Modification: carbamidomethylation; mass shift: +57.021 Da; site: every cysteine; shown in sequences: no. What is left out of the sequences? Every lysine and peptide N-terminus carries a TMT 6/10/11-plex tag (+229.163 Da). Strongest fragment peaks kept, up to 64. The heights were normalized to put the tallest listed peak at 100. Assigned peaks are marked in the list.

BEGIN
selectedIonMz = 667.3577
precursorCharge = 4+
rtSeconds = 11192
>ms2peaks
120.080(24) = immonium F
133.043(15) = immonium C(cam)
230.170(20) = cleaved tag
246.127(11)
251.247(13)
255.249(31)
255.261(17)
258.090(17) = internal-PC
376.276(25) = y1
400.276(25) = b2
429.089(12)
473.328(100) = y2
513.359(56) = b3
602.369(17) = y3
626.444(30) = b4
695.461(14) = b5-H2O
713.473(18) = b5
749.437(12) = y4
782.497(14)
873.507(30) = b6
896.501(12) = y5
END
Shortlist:
1) GLLLSCIADNNPCIFFEPK (prob. 99%)
Calculated mass: 2665.4014 Da; Precursor error: +0.1 ppm; Share of listed intensity explained: 81%; From protein: 3-methyl-2-oxobutanoate dehydrogenase (2-methylpropanoyl-transferring) (A0A3Q2CKP8); Protein's organism: Cyprinodon variegatus

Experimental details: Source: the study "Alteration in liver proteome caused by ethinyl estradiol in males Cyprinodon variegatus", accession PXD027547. Taxonomy: Cyprinodon variegatus. Sample details: run type: fraction series; material: liver; sex: male; TMT mix: 5 ethinyl estradiol 100 ng/L pools and 5 solvent control (DMSO) pools; time: 7 days exposure. Protein digestion was performed with trypsin. Measurements were performed with LTQ Orbitrap Elite as the instrument.